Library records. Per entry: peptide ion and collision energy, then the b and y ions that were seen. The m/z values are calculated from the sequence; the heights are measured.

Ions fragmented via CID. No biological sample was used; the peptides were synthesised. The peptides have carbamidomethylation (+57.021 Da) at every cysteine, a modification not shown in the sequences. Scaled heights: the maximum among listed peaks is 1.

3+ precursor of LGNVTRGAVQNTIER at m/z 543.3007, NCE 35
171.113=0.050 b(2);
175.119=0.060 y(1);
259.650=0.020 y(4)++;
285.156=0.130 b(3);
304.162=0.090 y(2);
316.672=0.030 y(5)++;
321.190=0.020 b(6)++;
349.701=0.010 b(7)++;
380.701=0.140 y(6)++;
384.224=0.130 b(4);
385.219=0.150 b(8)++;
417.246=0.250 y(3);
430.235=0.130 y(7)++;
434.754=0.190 b(9)++;
465.754=0.120 y(8)++;
485.272=0.080 b(5);
494.265=0.080 y(9)++;
498.783=0.460 b(10)++;
518.293=0.250 y(4);
555.804=0.050 b(11)++;
572.315=0.100 y(10)++;
606.328=0.210 b(12)++;
622.839=1.000 y(11)++;
632.336=0.490 y(5);
641.373=0.070 b(6);
662.870=0.110 b(13)++;
672.373=0.350 y(12)++;
698.394=0.240 b(7);
727.392=0.080 b(14)++;
729.395=0.720 y(13)++;
757.905=0.560 y(14)++;
760.395=0.290 y(6);
769.432=0.220 b(8);
859.463=0.070 y(7);
868.500=0.190 b(9);
930.500=0.010 y(8);
987.522=0.020 y(9);
996.559=0.030 b(10)

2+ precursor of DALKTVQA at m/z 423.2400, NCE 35
187.071=0.151 b(2);
218.114=0.071 y(2);
300.155=0.182 b(3);
317.182=0.010 y(3);
330.208=0.040 y(6)++;
365.727=0.030 y(7)++;
378.716=1.000 b(7)++;
418.230=0.030 y(4);
529.298=0.030 b(5);
546.325=0.222 y(5);
628.366=0.162 b(6);
659.409=0.242 y(6);
756.425=0.111 b(7)

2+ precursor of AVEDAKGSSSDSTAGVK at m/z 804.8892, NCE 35
303.203=0.030 y(3);
374.240=0.020 y(4);
415.182=0.040 b(4);
475.287=0.020 y(5);
486.219=0.110 b(5);
562.320=0.270 y(6);
597.802=0.230 y(13)++;
614.314=0.040 b(6);
653.792=0.030 b(14)++;
655.315=0.140 y(14)++;
671.336=0.060 b(7);
677.346=0.030 y(7);
682.302=0.020 b(15)++;
719.836=0.170 y(15)++;
758.368=0.050 b(8);
764.378=0.070 y(8);
769.371=0.030 y(16)++;
845.400=0.010 b(9);
851.411=0.130 y(9);
938.443=0.160 y(10);
995.464=1.000 y(11);
1047.459=0.130 b(11);
1123.559=0.210 y(12);
1134.491=0.010 b(12);
1194.596=0.090 y(13);
1235.539=0.010 b(13);
1306.576=0.020 b(14);
1309.623=0.030 y(14);
1363.597=0.030 b(15);
1438.666=0.020 y(15);
1462.666=0.040 b(16)

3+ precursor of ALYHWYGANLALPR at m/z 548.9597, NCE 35
185.128=0.010 b(2);
228.650=0.010 y(4)++;
272.172=0.080 y(2);
285.192=0.040 y(5)++;
342.214=0.070 y(6)++;
377.732=0.010 y(7)++;
385.256=0.530 y(3);
456.293=1.000 y(4);
481.730=0.070 b(8)++;
485.251=0.050 b(4);
487.775=0.010 y(9)++;
538.751=0.190 b(9)++;
569.377=0.110 y(5);
595.293=0.600 b(10)++;
630.812=0.430 b(11)++;
671.330=0.020 b(5);
683.420=0.060 y(6);
687.354=0.090 b(12)++;
730.875=0.060 y(12)++;
834.393=0.030 b(6);
891.415=0.020 b(7);
962.452=0.080 b(8);
1076.495=0.090 b(9)

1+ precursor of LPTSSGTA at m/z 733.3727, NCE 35
211.144=0.040 b(2);
312.192=0.150 b(3);
399.224=0.170 b(4);
422.188=0.180 y(5);
486.256=0.360 b(5);
523.236=0.290 y(6);
543.277=0.420 b(6);
620.289=1.000 y(7);
644.325=0.510 b(7)

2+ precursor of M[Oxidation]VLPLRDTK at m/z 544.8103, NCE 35
247.111=0.228 b(2);
248.160=0.557 y(2);
360.195=0.342 b(3);
363.187=0.013 y(3);
365.216=0.025 y(6)++;
421.758=0.101 y(7)++;
457.248=0.025 b(4);
471.293=0.025 y(8)++;
519.289=0.038 y(4);
570.332=0.013 b(5);
632.373=0.025 y(5);
726.433=0.013 b(6);
729.425=0.759 y(6);
841.460=1.000 b(7);
842.509=0.583 y(7);
941.578=0.025 y(8);
942.508=0.101 b(8)

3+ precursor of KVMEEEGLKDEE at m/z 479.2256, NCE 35
148.060=0.233 y(1);
228.171=0.033 b(2);
244.631=0.050 b(4)++;
260.616=0.017 y(4)++;
277.103=0.100 y(2);
309.152=0.050 b(5)++;
317.158=0.067 y(5)++;
345.669=0.283 y(6)++;
359.211=0.183 b(3);
373.673=0.417 b(6)++;
392.130=0.100 y(3);
402.184=0.100 b(7)++;
410.190=0.083 y(7)++;
458.726=0.433 b(8)++;
474.711=0.050 y(8)++;
488.254=0.083 b(4);
520.225=0.350 y(4);
522.773=0.050 b(9)++;
539.233=0.067 y(9)++;
580.287=0.200 b(10)++;
604.753=0.050 y(10)++;
617.296=0.200 b(5);
633.309=0.150 y(5);
644.808=1.000 b(11)++;
654.287=0.283 y(11)++;
690.330=0.317 y(6);
746.339=0.183 b(6);
803.360=0.117 b(7);
819.373=0.017 y(7);
916.444=0.017 b(8)

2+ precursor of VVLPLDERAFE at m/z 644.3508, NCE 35
199.144=0.140 b(2);
295.129=0.030 y(2);
312.228=0.200 b(3);
326.158=0.020 y(5)++;
366.166=0.010 y(3);
409.281=0.010 b(4);
488.740=0.640 y(8)++;
497.290=0.020 b(9)++;
522.267=0.040 y(4);
545.282=0.830 y(9)++;
570.824=0.100 b(10)++;
594.817=0.030 y(10)++;
651.310=0.030 y(5);
766.337=0.060 y(6);
879.421=0.030 y(7);
922.536=0.020 b(8);
976.473=1.000 y(8);
993.573=0.040 b(9);
1089.557=0.140 y(9);
1140.641=0.040 b(10)

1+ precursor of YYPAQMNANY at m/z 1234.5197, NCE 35
612.245=0.020 y(5);
623.282=0.020 b(5);
740.303=0.060 y(6);
754.323=0.080 b(6);
868.366=0.040 b(7);
908.393=1.000 y(8);
939.403=0.110 b(8);
1053.446=0.100 b(9);
1071.456=0.030 y(9)